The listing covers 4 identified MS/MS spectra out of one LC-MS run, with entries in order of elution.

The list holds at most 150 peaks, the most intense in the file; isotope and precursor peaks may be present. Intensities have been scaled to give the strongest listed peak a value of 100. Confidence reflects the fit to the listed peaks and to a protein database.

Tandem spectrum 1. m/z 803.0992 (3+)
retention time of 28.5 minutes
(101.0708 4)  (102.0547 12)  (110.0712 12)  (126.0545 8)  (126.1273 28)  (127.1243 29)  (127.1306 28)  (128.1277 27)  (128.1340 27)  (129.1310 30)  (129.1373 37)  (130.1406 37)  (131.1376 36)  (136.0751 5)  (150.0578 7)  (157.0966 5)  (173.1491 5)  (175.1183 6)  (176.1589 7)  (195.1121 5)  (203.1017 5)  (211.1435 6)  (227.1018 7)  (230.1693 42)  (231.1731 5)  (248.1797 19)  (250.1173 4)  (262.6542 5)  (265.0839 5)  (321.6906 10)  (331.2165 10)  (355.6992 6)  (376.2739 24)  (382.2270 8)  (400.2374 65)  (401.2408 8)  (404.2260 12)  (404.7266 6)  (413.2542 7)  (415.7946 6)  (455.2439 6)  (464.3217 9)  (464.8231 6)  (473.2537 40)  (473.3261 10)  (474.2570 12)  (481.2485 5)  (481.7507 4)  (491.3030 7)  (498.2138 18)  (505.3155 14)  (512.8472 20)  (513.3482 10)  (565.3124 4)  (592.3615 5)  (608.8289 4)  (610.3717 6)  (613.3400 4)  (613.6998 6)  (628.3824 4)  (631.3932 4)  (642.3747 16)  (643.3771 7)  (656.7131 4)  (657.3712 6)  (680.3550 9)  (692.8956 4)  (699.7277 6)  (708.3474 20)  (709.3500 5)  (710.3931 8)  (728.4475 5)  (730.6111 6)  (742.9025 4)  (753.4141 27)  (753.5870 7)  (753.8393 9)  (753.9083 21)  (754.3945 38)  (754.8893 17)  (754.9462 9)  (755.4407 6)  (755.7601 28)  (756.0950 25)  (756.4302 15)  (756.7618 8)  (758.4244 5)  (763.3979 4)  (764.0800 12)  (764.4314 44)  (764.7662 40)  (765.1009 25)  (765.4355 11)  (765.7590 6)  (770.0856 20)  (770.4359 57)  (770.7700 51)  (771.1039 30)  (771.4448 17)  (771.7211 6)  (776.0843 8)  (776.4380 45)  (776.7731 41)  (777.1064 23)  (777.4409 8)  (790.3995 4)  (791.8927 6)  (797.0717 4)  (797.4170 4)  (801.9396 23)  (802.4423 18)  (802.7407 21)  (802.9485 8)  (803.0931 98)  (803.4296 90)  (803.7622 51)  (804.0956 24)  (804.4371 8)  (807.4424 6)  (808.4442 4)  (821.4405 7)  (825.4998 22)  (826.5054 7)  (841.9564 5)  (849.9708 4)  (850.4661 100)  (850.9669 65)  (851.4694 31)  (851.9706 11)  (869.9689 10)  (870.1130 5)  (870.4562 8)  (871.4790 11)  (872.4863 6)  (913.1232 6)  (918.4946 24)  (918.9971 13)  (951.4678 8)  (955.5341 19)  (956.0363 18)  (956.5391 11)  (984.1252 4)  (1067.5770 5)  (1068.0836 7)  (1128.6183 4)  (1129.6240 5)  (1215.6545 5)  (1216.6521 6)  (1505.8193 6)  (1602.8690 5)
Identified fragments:
ion	m/z
y1 +K[TMT6plex]	376.2739
y4 +PTG	631.3932
y5 +P	728.4475
y6 +P	825.4998
y6++	413.2542
y7++ +R	491.3030
y12	1505.8193
y12++	753.4141
y13 +P	1602.8690
y14++ +P	850.4661
y16++ +PL	955.5341
b1 +[TMT6plex]-T	331.2165
b2 +S[Phospho]	498.2138
b4 +PL	708.3474
b12++	791.8927
y14-NH3++	841.9564
b2-H3PO4	400.2374
b4-H3PO4	610.3717
b12-H3PO4++	742.9025
a4	680.3550
precursor-H3PO4+++	770.4359
precursor-NH3+++	797.4170
precursor+++	803.0931
imm(E)	102.0547
cleaved tag	230.1693
reporter ion	126.1273
reporter ion	127.1243
reporter ion	127.1306
reporter ion	128.1277
reporter ion	128.1340
reporter ion	129.1310
reporter ion	129.1373
reporter ion	130.1406
reporter ion	131.1376
cleaved tag iso1	231.1731
b2-H3PO4 iso1	401.2408
b4 iso1	709.3500
precursor-H3PO4+++ iso1	770.7700
precursor-H3PO4+++ iso2	771.1039
precursor-H3PO4+++ iso3	771.4448
precursor+++ iso1	803.4296
precursor+++ iso2	803.7622
precursor+++ iso3	804.0956
y6 iso1	826.5054
y14++ iso1	850.9669
y14++ iso2	851.4694
y14++ iso3	851.9706
y16++ iso1	956.0363
y16++ iso2	956.5391
Leading candidate: [TMT6plex]-TS[Phospho]PLPPPPSNERPPPTGK[TMT6plex], probability 0.99
Calculated monoisotopic mass: 2406.2714 Da; Intensity explained: 54%; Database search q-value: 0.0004

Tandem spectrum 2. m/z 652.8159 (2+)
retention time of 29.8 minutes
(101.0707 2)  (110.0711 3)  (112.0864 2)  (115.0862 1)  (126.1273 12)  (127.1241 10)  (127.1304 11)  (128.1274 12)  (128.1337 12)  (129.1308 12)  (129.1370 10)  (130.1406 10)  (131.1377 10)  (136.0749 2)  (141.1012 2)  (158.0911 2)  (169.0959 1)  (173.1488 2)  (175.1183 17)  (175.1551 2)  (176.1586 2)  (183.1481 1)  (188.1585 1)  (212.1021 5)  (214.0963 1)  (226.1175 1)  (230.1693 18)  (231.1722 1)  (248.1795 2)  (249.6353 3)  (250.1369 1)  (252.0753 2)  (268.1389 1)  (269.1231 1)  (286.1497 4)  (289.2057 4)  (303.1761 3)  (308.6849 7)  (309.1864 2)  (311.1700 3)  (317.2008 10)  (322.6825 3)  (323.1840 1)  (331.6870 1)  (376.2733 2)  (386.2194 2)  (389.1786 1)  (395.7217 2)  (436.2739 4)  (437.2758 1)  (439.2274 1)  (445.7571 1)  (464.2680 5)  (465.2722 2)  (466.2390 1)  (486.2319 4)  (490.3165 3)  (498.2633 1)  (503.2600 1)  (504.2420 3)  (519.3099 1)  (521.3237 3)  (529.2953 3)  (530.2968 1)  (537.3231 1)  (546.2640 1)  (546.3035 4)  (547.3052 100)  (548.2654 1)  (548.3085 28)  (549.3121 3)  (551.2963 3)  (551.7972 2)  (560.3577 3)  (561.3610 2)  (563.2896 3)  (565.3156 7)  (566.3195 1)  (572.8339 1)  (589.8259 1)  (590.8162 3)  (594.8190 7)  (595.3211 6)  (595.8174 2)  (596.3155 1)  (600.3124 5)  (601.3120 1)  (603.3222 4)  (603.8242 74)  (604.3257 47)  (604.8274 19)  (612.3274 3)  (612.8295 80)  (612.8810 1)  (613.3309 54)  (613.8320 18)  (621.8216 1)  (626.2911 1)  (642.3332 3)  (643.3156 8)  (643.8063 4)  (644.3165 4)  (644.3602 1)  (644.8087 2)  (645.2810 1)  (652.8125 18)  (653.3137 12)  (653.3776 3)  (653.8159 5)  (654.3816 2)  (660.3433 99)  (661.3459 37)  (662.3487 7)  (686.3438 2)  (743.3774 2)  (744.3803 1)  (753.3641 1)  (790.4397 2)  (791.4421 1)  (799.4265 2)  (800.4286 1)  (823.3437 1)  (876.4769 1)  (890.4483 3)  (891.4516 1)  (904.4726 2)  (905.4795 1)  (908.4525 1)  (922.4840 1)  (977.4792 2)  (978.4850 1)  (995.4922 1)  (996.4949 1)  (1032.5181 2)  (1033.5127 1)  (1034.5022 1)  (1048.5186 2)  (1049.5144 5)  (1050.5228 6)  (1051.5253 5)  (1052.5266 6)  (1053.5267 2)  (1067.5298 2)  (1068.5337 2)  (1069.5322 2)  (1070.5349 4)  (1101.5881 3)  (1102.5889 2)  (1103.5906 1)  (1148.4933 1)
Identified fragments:
ion	m/z
y1 +R	175.1183
y2 +Q	303.1761
y3 +Y	466.2390
y4 +P	563.2896
y5 +P	660.3433
b1 +[TMT6plex]-S	317.2008
b2 +F	464.2680
b3 +T[Phospho]	645.2810
y1-NH3	158.0911
y2-NH3	286.1497
y4-NH3	546.2640
y5-NH3	643.3156
y6-H3PO4	743.3774
y6-H2O	823.3437
y7-H3PO4	890.4483
b3-H3PO4	547.3052
b4-H3PO4	644.3602
b6-H3PO4	904.4726
a1	289.2057
a2	436.2739
precursor-H3PO4++	603.8242
precursor-H2O++	643.8063
precursor++	652.8125
int(PYQ)	389.1786
int(PPYQ)	486.2319
imm(Q)	101.0707
imm(R-NH3)	112.0864
imm(Y)	136.0749
cleaved tag	230.1693
reporter ion	126.1273
reporter ion	127.1241
reporter ion	127.1304
reporter ion	128.1274
reporter ion	128.1337
reporter ion	129.1308
reporter ion	129.1370
reporter ion	130.1406
reporter ion	131.1377
cleaved tag iso1	231.1722
a2 iso1	437.2758
b2 iso1	465.2722
b3-H3PO4 iso1	548.3085
b3-H3PO4 iso2	549.3121
precursor-H3PO4++ iso1	604.3257
precursor-H3PO4++ iso2	604.8274
y5-NH3 iso1	644.3165
precursor++ iso1	653.3137
precursor++ iso2	653.8159
y5 iso1	661.3459
y5 iso2	662.3487
y6-H3PO4 iso1	744.3803
y7-H3PO4 iso1	891.4516
b6-H3PO4 iso1	905.4795
Leading candidate: [TMT6plex]-SFT[Phospho]PPYQR, probability 0.99
Calculated monoisotopic mass: 1303.6165 Da; Intensity explained: 65%; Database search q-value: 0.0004

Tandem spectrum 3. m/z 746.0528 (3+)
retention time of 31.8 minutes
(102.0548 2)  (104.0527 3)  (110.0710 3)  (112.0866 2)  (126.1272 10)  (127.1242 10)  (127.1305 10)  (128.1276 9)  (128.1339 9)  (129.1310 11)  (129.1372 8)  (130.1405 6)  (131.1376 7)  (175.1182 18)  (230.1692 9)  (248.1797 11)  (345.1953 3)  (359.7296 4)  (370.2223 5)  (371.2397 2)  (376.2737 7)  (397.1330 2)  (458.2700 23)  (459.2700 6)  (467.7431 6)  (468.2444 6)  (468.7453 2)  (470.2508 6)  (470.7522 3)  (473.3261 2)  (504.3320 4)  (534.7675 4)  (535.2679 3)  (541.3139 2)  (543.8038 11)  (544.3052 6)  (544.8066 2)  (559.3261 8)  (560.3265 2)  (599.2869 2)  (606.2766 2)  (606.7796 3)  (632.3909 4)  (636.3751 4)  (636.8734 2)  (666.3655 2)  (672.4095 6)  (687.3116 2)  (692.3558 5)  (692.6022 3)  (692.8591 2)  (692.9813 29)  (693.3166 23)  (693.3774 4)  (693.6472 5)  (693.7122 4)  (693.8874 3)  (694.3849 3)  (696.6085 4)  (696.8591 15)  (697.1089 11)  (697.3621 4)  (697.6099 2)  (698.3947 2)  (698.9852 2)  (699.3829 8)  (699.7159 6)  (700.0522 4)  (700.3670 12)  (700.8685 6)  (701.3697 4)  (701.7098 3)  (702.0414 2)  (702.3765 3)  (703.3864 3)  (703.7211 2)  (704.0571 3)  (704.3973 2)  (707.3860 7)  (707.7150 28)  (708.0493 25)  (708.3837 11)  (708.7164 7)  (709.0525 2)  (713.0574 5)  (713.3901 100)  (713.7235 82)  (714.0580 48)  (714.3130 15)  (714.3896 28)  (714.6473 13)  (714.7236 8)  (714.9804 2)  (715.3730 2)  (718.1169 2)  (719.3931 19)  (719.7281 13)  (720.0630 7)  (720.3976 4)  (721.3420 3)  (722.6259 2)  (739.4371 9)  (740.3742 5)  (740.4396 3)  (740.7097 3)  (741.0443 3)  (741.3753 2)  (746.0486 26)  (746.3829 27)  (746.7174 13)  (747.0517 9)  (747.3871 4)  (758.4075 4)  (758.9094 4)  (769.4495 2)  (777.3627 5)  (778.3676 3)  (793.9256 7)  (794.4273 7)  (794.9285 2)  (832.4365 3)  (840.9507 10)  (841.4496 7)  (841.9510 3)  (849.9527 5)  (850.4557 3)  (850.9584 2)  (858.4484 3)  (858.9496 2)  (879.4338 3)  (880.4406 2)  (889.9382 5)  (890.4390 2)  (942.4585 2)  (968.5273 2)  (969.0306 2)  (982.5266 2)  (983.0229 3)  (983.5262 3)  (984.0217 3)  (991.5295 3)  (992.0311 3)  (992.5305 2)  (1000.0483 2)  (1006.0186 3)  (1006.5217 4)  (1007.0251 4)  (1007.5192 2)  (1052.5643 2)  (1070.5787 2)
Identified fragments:
ion	m/z
y1 +R	175.1182
y3 +PV	371.2397
y4 +S	458.2700
y9++	543.8038
y12++ +PSE	700.3670
b13++	889.9382
b5-H3PO4	739.4371
b5-H3PO4++	370.2223
b8-H3PO4	1052.5643
b13-H3PO4++	840.9507
b16-H3PO4++	982.5266
precursor-H3PO4+++	713.3901
precursor-NH3+++	740.3742
precursor+++	746.0486
imm(E)	102.0548
imm(R-NH3)	112.0866
cleaved tag	230.1692
reporter ion	126.1272
reporter ion	127.1242
reporter ion	127.1305
reporter ion	128.1276
reporter ion	128.1339
reporter ion	129.1310
reporter ion	129.1372
reporter ion	130.1405
reporter ion	131.1376
y4 iso1	459.2700
y9++ iso1	544.3052
y9++ iso2	544.8066
y12++ iso1	700.8685
y12++ iso2	701.3697
precursor-H3PO4+++ iso1	713.7235
precursor-H3PO4+++ iso2	714.0580
precursor-H3PO4+++ iso3	714.3896
b5-H3PO4 iso1	740.4396
precursor-NH3+++ iso1	740.7097
precursor-NH3+++ iso2	741.0443
precursor-NH3+++ iso3	741.3753
precursor+++ iso1	746.3829
precursor+++ iso2	746.7174
precursor+++ iso3	747.0517
b13-H3PO4++ iso1	841.4496
b13-H3PO4++ iso2	841.9510
b13++ iso1	890.4390
b16-H3PO4++ iso1	983.0229
b16-H3PO4++ iso2	983.5262
b16-H3PO4++ iso3	984.0217
Leading candidate: [TMT6plex]-VNRAS[Phospho]PSEPFRIDSPVR, probability 0.99
Calculated monoisotopic mass: 2235.1364 Da; Intensity explained: 52%; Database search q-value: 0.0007

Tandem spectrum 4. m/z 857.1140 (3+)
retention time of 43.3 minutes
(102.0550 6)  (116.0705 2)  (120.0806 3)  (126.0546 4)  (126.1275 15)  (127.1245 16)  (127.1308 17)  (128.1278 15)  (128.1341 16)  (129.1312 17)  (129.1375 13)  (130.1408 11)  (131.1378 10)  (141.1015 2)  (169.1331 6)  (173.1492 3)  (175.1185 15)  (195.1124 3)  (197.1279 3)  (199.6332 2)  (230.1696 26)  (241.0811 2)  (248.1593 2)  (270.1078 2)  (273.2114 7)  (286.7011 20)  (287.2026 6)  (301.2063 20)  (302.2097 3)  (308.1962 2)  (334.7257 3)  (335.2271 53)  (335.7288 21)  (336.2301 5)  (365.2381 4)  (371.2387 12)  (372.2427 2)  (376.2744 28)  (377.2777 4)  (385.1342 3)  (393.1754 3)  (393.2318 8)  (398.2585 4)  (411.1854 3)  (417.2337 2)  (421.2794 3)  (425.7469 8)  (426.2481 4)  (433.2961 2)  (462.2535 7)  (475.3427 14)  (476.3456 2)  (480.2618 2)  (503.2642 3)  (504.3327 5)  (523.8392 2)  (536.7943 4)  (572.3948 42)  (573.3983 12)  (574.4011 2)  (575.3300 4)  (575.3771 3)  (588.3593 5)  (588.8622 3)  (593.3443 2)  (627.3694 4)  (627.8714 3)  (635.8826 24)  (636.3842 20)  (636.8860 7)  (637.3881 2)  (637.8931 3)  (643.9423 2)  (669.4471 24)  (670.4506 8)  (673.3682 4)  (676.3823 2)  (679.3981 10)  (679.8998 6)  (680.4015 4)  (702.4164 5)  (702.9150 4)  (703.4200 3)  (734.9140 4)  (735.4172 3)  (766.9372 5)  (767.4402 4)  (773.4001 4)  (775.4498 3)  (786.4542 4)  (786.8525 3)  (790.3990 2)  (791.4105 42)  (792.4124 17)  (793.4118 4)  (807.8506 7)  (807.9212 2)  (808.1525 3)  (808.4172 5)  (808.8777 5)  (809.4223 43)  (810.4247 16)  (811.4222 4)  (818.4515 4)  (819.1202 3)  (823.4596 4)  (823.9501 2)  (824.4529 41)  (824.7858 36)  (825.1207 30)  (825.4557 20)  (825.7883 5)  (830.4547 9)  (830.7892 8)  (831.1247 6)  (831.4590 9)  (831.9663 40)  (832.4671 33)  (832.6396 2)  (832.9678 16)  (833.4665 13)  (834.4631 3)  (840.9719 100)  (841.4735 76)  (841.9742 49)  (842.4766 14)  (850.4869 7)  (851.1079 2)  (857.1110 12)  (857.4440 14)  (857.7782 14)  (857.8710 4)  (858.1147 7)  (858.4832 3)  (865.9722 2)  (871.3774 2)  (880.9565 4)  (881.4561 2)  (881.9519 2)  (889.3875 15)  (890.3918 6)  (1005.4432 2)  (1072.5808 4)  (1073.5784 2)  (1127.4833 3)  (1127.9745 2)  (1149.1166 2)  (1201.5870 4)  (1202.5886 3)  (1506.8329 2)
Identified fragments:
ion	m/z
y1 +R	175.1185
y3 +PV	371.2387
y7	850.4869
y7++	425.7469
y11++	635.8826
y15++	880.9565
b1 +[TMT6plex]-Y	393.2318
b2 +S	480.2618
b3 +L	593.3443
b5 +TD	809.4223
y7-NH3++	417.2337
y11-NH3++	627.3694
y13-H3PO4++	734.9140
y15-H3PO4++	831.9663
b2-H2O	462.2535
b4-H2O	676.3823
b5-H2O	791.4105
b9-H3PO4	1201.5870
b19-H3PO4++	1149.1166
a1	365.2381
precursor-H3PO4+++	824.4529
precursor-H2O+++	851.1079
precursor+++	857.1110
int(PPL)	308.1962
int(TDPP)	411.1854
int(PPLL)	421.2794
imm(E)	102.0550
cleaved tag	230.1696
reporter ion	126.1275
reporter ion	127.1245
reporter ion	127.1308
reporter ion	128.1278
reporter ion	128.1341
reporter ion	129.1312
reporter ion	129.1375
reporter ion	130.1408
reporter ion	131.1378
y3 iso1	372.2427
y7++ iso1	426.2481
y11-NH3++ iso1	627.8714
y11++ iso1	636.3842
y11++ iso2	636.8860
y11++ iso3	637.3881
y13-H3PO4++ iso1	735.4172
b5-H2O iso1	792.4124
b5-H2O iso2	793.4118
b5 iso1	810.4247
b5 iso2	811.4222
precursor-H3PO4+++ iso1	824.7858
precursor-H3PO4+++ iso2	825.1207
precursor-H3PO4+++ iso3	825.4557
y15-H3PO4++ iso1	832.4671
y15-H3PO4++ iso2	832.9678
y15-H3PO4++ iso3	833.4665
precursor+++ iso1	857.4440
precursor+++ iso2	857.7782
precursor+++ iso3	858.1147
y15++ iso1	881.4561
y15++ iso2	881.9519
b9-H3PO4 iso1	1202.5886
Leading candidate: [TMT6plex]-YSLTDPPES[Phospho]PPLLPPREPVR, probability 0.90; or [TMT6plex]-YSLT[Phospho]DPPESPPLLPPREPVR, probability 0.10
The peaks do not settle the modification site.
Calculated monoisotopic mass: 2568.3192 Da; Intensity explained: 49%

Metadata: The material is from Danio rerio. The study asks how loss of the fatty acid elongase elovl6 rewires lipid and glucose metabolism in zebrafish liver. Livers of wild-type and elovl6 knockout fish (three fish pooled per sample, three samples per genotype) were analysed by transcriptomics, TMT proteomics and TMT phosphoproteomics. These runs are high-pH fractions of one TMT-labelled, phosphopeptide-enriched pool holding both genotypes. Conditions of this sample: material: liver; extract: IMAC phosphopeptide enrichment; tmt mix: wild type and elovl6 knockout livers. Digestion enzyme: trypsin. Tandem mass spectra were obtained on Q Exactive Plus by means of HCD fragmentation.